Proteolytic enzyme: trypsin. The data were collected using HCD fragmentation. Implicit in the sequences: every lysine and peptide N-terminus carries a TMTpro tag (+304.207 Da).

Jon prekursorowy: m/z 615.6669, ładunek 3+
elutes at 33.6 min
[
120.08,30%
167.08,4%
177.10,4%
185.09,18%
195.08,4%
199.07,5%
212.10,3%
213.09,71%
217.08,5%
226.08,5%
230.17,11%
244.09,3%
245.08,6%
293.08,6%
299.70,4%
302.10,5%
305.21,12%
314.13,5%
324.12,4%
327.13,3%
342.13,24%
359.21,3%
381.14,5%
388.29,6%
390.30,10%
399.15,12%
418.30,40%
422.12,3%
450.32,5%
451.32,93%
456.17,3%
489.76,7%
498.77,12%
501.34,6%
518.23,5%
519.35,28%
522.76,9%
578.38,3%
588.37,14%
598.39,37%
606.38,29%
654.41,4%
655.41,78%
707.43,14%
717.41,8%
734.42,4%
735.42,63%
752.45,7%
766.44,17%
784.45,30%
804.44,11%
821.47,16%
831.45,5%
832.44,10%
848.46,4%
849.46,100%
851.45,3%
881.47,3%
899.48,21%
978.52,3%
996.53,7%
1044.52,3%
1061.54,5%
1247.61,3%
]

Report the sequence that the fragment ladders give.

Precursor at m/z 615.6669 and 3+, hence neutral mass 1843.979 Da.

The y ions, taken from the C-terminus, build up from water plus a proton (19.018):
y1 451.32: +432.30 = K(+304.21)
y2 598.39: +147.07 = F
y3 655.41: +57.02 = G
y4 784.45: +129.04 = E
y5 899.48: +115.03 = D
y6 996.53: +97.05 = P
Spacing between the final y ion and MH+: 848.46 = a stretch that the mass alone does not identify

From the N-terminus, the b series, with one proton (1.007) as its origin:
b1 418.30: +417.29 = L/I with the terminal +304.21
b2 519.35: +101.05 = T
b3 606.38: +87.03 = S
b4 735.42: +129.04 = E
b5 849.46: +114.04 = N
b7 1061.54: +212.08 = tentatively D + P, order unknown
b(n) 1247.61: +186.07 = tentatively W, or A + D, or E + G, order unknown
Beyond the last b ion, up to the whole peptide (MH+, less water): 579.37 = tentatively F + K(+304.21), order unknown

The peptide comes out as ITSENPDEGFK, calculated mass 1843.981 Da. These steps cannot tell L from I.

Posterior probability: 99%
Ion assignments:
m/z 451.32: y1
m/z 598.39: y2
m/z 299.70: y2^2
m/z 655.41: y3
m/z 784.45: y4
m/z 899.48: y5
m/z 996.53: y6
m/z 498.77: y6^2
m/z 418.30: b1
m/z 519.35: b2
m/z 606.38: b3
m/z 735.42: b4
m/z 849.46: b5
m/z 1061.54: b7
m/z 1247.61: b9
m/z 766.44: y4-18
m/z 881.47: y5-18
m/z 978.52: y6-18
m/z 489.76: y6-18^2
m/z 501.34: b2-18
m/z 588.37: b3-18
m/z 717.41: b4-18
m/z 831.45: b5-18
m/z 832.44: b5-17
m/z 1044.52: b7-17
m/z 390.30: a1
m/z 578.38: a3
m/z 707.43: a4
m/z 821.47: a5
m/z 185.09: internal-PD-28
m/z 199.07: internal-SE-18
m/z 212.10: internal-NP
m/z 213.09: internal-PD
m/z 217.08: internal-SE
m/z 226.08: internal-EN-18
m/z 244.09: internal-EN
m/z 245.08: internal-DE
m/z 302.10: internal-DEG
m/z 324.12: internal-PDE-18
m/z 327.13: internal-NPD
m/z 342.13: internal-PDE
m/z 399.15: internal-PDEG
m/z 456.17: internal-ENPD
m/z 120.08: Imm-F
m/z 305.21: tag ion